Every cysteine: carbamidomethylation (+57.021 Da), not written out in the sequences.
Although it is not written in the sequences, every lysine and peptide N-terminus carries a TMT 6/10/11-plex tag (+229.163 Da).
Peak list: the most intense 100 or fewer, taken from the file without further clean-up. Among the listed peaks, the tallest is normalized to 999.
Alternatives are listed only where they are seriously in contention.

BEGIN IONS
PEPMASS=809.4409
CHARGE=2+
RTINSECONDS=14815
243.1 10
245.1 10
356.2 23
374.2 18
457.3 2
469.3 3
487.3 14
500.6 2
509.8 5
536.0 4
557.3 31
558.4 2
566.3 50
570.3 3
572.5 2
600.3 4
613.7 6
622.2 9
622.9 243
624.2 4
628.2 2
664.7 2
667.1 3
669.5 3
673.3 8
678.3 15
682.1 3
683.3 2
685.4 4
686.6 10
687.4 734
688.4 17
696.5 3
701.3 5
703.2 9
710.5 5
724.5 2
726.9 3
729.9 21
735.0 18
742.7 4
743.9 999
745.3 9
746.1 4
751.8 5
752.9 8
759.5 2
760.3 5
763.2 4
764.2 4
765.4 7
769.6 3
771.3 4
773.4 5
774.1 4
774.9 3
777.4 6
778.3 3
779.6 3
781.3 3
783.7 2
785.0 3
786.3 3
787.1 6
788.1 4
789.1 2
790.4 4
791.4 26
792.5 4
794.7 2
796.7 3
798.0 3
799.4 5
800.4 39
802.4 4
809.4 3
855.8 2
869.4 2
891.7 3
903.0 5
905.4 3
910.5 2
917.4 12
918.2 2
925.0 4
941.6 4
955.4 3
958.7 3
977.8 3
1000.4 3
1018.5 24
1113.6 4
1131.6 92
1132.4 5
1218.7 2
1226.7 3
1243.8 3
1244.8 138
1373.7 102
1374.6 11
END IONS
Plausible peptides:
1. GLGTDEDTLIEIL (90%)
Formula: C68[13C]4H121N14[15N]O26
Precursor error: -2.4 ppm
Intensity explained: 15%
From protein: Annexin A1 (Anxa1, P07150)
Species: Rattus norvegicus
Observed mass: 1616.867 Da
Stretches of unproven order: G1-T8
Fragment assignments:
- 1018.5: b_8
- 1131.6: b_9
- 1244.8: b_10
- 1373.7: b_11
- 356.2: y_3-H2O
- 800.4: precursor-H2O++
- 1132.4: b_9 iso1
- 1374.6: b_11 iso1

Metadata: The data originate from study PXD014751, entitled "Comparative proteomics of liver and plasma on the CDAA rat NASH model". Source species: Rattus norvegicus. Recorded for this sample: strain: Han Wistar (RjHan:WI); time: 12 weeks on diet; diet: CDAA and CSAA animals mixed in one TMT plex. Proteins were proteolysed with trypsin. Acquisition details: instrument Orbitrap Fusion Lumos, fragmentation CID. Fragment tolerance: 0.5 m/z.